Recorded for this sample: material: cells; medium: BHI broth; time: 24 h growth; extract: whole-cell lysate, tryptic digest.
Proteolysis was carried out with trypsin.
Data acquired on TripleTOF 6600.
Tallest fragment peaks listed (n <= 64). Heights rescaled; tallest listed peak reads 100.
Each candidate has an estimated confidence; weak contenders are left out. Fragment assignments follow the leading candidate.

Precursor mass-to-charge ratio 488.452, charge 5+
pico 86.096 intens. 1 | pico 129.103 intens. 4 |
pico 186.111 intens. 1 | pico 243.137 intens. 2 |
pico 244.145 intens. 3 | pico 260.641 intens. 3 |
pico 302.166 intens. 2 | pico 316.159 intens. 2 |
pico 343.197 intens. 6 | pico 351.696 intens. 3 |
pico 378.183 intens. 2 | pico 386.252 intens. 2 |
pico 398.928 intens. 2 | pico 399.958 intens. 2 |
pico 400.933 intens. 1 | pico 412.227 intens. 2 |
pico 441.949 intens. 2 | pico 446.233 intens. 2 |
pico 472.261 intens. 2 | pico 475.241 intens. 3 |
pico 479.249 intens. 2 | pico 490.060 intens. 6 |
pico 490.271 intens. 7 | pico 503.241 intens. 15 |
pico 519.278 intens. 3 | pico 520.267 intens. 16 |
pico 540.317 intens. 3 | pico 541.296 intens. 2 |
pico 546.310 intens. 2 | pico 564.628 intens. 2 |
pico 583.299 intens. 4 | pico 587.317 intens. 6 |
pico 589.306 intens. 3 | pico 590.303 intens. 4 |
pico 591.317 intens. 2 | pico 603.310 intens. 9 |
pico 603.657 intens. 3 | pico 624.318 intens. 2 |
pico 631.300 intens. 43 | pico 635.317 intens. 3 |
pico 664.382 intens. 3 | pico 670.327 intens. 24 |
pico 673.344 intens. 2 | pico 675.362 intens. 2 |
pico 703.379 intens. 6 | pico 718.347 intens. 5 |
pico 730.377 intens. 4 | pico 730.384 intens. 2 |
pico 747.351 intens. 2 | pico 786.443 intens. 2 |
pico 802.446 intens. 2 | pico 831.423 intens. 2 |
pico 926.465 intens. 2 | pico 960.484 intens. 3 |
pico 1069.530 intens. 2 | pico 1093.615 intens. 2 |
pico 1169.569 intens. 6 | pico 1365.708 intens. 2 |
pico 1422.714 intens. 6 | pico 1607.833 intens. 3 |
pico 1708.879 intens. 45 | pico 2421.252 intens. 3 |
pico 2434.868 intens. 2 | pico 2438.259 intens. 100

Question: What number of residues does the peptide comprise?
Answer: Its length is 23 residues.

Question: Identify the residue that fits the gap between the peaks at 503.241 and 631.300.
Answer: The observed gap, 128.059, agrees with the residue mass of glutamine (Q), 128.059.

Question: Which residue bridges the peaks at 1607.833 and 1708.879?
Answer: The peaks are 101.046 apart, matching threonine (T) with residue mass 101.048.

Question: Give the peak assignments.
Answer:
y4	446.233
y5	583.299
y6	670.327
y11	1169.569
y13	1365.708
y14	1422.714
y16	1607.833
y17	1708.879
y18+++	603.310
b2	244.145
b4	503.241
b5	631.300
b5++	316.159
b6	730.377
b7	831.423
b17+++	590.303
y1-H2O	129.103
Imm-L/I	86.096

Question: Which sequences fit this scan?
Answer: {"SRVC(cam)QVTGKGPVTGNNISHANNK": 0.99}

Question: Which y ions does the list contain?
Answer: y4, y5, y6, y11, y13, y14, y16, y17 and y18.

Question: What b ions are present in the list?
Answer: b2, b4, b5, b6, b7 and b17.

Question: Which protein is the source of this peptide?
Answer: Large ribosomal subunit protein bL28 (rpmB, Q3K4N0), residues 2 to 24.